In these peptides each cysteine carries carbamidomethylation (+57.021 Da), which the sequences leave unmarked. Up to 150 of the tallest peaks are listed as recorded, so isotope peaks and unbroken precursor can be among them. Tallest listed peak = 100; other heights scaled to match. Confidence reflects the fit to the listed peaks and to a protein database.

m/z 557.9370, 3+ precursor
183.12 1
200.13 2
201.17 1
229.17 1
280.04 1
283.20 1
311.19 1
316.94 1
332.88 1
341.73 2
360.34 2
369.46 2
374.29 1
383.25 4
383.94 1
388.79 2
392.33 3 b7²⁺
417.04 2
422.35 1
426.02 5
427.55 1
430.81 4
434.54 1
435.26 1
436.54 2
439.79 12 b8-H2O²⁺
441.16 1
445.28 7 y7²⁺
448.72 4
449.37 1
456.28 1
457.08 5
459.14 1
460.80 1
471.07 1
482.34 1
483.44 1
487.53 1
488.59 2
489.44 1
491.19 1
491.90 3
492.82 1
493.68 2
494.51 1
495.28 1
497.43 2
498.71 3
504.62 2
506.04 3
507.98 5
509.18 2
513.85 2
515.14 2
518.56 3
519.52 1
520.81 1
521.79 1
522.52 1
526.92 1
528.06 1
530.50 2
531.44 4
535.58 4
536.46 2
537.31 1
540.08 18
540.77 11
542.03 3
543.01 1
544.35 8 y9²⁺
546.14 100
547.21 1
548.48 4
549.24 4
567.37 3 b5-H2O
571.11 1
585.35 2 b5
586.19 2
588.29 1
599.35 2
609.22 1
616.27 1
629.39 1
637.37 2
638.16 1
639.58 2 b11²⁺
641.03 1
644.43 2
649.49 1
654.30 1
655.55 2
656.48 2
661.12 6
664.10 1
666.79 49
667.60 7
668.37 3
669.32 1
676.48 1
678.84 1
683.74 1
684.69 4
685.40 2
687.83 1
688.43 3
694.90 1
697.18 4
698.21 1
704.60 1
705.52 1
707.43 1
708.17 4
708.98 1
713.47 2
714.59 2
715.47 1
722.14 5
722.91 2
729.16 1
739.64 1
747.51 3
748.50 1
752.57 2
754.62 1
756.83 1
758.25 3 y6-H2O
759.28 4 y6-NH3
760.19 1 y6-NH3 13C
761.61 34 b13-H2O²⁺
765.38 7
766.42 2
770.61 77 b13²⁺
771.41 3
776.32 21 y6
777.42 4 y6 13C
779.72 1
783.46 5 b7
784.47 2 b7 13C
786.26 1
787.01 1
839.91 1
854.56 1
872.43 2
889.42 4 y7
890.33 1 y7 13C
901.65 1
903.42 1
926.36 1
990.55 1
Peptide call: EVRLSPTIDEHDFN [99%]
PTMs: none | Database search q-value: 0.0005 | Organism: Bacillus subtilis

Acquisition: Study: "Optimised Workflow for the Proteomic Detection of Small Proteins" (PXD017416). Sample from Bacillus subtilis subsp. subtilis str. 168. Sample details: strain: 168 trp+; material: cells (intracellular proteins); extract: Lys-C digest; method: LTQ Orbitrap Elite, CID. For these spectra the fragmentation method was CID. Low-resolution MS/MS; allow 0.5 m/z on fragment masses.